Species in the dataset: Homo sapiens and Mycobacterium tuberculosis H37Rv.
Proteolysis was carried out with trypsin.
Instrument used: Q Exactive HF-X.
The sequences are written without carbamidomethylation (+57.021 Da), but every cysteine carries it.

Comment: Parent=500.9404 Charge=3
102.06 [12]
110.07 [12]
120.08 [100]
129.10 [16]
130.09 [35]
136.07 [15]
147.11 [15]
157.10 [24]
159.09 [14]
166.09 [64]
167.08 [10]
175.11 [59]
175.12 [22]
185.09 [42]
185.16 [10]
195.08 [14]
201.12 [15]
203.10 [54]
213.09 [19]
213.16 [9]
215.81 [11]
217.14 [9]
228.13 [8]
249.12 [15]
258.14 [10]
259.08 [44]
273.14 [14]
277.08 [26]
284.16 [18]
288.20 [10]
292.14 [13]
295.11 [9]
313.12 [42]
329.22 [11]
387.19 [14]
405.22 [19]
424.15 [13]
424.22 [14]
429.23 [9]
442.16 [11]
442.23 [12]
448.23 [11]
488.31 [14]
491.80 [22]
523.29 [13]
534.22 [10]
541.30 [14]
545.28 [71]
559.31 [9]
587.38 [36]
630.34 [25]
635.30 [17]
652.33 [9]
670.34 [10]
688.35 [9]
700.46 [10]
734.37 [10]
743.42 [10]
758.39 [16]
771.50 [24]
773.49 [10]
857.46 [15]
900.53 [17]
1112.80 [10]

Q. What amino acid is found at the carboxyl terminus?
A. R (arginine).

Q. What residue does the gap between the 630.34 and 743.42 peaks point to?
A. The gap amounts to 113.08; the matching residue is leucine or isoleucine (L/I) at residue mass 113.08.

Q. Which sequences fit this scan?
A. PGHIPGAINVPWSR
Chance of being right: 0.99
Lower-ranked matches: n/a

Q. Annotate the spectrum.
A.
y1+	175.12
y3+	448.23
y4+	545.28
y4++	273.14
y6+	758.39
b3+	292.14
b4+	405.22
b7+	630.34
b8+	743.42
b9+	857.46
b9++	429.23
imm(H)	110.07
imm(W)	159.09

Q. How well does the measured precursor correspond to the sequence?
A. Referenced to the computed m/z of 500.9405, the error is -0.2 ppm.